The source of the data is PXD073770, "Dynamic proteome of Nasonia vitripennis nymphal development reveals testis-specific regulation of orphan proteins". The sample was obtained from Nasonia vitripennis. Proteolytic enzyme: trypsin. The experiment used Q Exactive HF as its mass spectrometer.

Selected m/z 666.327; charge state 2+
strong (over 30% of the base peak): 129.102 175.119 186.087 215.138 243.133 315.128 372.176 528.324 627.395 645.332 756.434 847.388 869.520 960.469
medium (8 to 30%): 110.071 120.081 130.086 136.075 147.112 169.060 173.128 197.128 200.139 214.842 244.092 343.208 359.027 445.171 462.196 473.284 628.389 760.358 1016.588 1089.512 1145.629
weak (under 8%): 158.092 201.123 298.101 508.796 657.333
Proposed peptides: {"LEEISDGDAQVR": "99%"}
Elemental formula: C54H90N16O23
Calculated monoisotopic mass: 1330.6365 Da
Cleavages seen: 7 of 11
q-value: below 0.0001
From protein: DHHA2 domain-containing protein (A0A7M7Q632)
Location: 208-219
Taxon: Nasonia vitripennis
Order not shown by the fragments: L1-E2, G7-D8, A9-V11
Peak assignments: 175.119 [y1]; 473.284 [y4]; 645.332 [y6]; 760.358 [y7]; 847.388 [y8]; 960.469 [y9]; 1089.512 [y10]; 243.133 [b2]; 372.176 [b3]; 158.092 [y1-NH3]; 215.138 [a2]; 173.128 [int IS-CO]; 201.123 [int IS]; 244.092 [int GDA]
Probably mixed in: ANEFIEVGKPAR, charge 2, m/z 665.86; its peaks: 186.087 [b2]; 315.128 [b3]; 343.208 [y3]; 462.196 [b4]; 528.324 [y5]; 627.395 [y6]; 756.434 [y7]; 869.520 [y8]; 1016.588 [y9]; 1145.629 [y10]